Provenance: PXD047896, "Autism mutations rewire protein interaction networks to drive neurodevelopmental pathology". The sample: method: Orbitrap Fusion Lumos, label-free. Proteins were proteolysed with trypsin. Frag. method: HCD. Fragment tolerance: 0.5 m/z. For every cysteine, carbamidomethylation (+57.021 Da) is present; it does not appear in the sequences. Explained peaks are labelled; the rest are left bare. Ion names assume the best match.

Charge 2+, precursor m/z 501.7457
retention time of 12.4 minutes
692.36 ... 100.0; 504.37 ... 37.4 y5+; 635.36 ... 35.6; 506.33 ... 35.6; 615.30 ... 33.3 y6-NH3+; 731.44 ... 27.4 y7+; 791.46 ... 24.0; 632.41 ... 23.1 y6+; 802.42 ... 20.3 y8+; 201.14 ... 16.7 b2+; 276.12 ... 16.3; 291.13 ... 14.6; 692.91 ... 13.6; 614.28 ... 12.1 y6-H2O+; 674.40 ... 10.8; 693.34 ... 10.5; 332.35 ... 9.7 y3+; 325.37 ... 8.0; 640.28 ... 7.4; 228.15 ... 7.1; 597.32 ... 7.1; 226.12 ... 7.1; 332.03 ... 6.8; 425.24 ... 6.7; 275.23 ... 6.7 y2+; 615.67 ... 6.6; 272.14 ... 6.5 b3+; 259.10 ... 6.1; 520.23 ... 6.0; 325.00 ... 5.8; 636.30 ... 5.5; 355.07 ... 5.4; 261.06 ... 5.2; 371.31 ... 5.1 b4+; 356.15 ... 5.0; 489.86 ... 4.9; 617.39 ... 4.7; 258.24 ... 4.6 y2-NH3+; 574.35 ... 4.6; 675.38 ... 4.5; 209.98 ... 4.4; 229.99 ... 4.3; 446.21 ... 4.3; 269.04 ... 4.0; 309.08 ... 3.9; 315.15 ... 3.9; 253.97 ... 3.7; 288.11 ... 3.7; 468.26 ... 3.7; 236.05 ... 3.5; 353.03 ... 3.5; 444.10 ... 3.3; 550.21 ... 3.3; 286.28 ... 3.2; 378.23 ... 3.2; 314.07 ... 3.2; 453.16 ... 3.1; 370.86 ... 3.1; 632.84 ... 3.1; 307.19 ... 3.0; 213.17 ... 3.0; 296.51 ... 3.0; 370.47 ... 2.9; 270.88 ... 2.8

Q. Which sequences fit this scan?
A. EAAVQGDGQK
Assignment confidence: secure, 99%

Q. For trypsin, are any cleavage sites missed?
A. None were missed.